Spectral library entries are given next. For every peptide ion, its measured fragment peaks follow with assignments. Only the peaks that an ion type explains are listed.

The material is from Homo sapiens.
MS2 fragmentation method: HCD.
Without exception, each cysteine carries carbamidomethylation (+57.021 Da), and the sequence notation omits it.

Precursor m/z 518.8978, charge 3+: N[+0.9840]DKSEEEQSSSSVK
129.102[38] y1-H2O
130.086[8] y1-NH3
147.113[18] y1
203.066[3] a2
217.082[4] SE internal
231.061[10] b2
240.098[10] EQ-H2O internal
241.082[10] EE-H2O internal
246.181[6] y2
258.108[4] EQ internal
259.091[4] EE internal
297.658[4] y6 2+
333.214[10] y3
352.640[8] b6 2+
352.682[12] y7-H2O 2+
359.155[6] b3
361.687[4] y7 2+
408.156[8] b7-H2O 2+
417.162[16] b7 2+
420.246[17] y4
446.183[5] b4
507.279[38] y5
557.219[9] b5-H2O
575.231[20] b5
576.299[4] y6-H2O
594.310[100] y6
686.255[8] b6-H2O
704.267[40] b6
705.336[20] y7-NH3
722.367[28] y7
815.300[7] b7-H2O
851.412[6] y8
Confidence in the match: secure, 99%